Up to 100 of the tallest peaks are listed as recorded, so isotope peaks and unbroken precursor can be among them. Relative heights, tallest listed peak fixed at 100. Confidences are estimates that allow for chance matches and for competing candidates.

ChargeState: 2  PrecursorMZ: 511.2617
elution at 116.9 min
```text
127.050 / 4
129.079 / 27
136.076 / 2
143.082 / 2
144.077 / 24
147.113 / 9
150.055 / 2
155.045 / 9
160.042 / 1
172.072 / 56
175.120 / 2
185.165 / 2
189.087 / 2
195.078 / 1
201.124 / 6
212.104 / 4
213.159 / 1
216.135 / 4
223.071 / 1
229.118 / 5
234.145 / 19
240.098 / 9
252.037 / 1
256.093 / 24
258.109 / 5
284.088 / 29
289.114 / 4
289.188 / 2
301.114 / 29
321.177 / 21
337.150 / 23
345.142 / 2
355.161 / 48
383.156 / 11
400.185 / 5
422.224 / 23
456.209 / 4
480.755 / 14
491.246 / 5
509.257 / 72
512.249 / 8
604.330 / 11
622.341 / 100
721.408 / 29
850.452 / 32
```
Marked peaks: 147.113 [y1 +K], 234.145 [y2 +S], 321.177 [y3 +S], 422.224 [y4 +T], 509.257 [y5 +S], 622.341 [y6 +I], 721.408 [y7 +V], 850.452 [y8 +E], 172.072 [b1 +(carb)-Q], 301.114 [b2 +E], 400.185 [b3 +V], 216.135 [y2-H2O], 491.246 [y5-H2O], 604.330 [y6-H2O], 284.088 [b2-NH3], 383.156 [b3-NH3], 144.077 [a1], 185.165 [internal VI-CO], 189.087 [internal ST], 201.124 [internal IS], 213.159 [internal VI], 229.118 [internal EV]
Proposed sequence: (carb)-QEVISTSSK
Certainty: 80%
Competing matches: something unlisted, probability 20%
Measured neutral mass: 1020.509 Da

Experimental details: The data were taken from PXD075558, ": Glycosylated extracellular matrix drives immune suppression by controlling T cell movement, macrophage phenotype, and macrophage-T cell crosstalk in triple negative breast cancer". Species of origin: Homo sapiens. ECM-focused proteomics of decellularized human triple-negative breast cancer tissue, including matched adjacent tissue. The protein sample was treated with trypsin for digestion. Measurements were performed with Q Exactive as the instrument.